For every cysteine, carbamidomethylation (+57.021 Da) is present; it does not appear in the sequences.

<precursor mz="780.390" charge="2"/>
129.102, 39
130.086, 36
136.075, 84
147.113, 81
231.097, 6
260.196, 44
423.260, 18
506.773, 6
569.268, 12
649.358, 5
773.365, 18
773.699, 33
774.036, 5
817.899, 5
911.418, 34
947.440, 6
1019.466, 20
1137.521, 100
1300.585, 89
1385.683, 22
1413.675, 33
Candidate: TETFREFPEYIK [90%]
Modified residues: none
Monoisotopic mass: 1558.7668 Da
Explained intensity: 84%
Cleavages seen: 5 of 11
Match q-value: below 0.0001
Source protein: tRNA uridine(34) hydroxylase (trhO, Q88M17)
Taxon: Pseudomonas putida
Measured neutral mass: 1558.765 Da
Order taken from the database: T1-E2, T3-F7, P8-E9
Assigned peaks: b9 (1137.521), b10 (1300.585), immonium Y (136.075), y1 (147.113), y2 (260.196), y1-H2O (129.102), y1-NH3 (130.086), b7 (911.418), b11 (1413.675), y3 (423.260), b9^2+ (569.268), b2 (231.097), y5 (649.358)

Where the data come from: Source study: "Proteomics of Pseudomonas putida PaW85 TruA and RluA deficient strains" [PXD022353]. The biological source of the sample is Pseudomonas putida KT2440. Sample details: strain: PaW85 (KT2440 isogenic); material: whole cells; genotype: truA deletion; medium: M9 glucose + casamino acids; time: mid-log phase. The protease used was trypsin. Instrument: LTQ Orbitrap XL.